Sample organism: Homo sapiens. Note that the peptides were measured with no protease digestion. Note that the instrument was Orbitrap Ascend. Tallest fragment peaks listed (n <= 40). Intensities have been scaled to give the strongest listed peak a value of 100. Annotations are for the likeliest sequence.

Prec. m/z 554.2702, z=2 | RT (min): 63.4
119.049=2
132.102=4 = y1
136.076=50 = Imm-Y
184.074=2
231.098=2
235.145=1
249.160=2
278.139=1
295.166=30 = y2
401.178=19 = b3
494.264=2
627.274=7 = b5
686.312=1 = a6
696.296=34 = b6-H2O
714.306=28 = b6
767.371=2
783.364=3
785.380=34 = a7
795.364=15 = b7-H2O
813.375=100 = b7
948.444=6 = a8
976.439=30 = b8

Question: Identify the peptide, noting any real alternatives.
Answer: REDPESVYL, probability 99%

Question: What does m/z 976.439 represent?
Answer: m/z 976.439 represents b8, namely the first 8 residues (REDPESVY), charge 1+.

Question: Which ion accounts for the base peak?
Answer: The signal at m/z 813.375 corresponds to b7, namely the first 7 residues (REDPESV), charge 1+.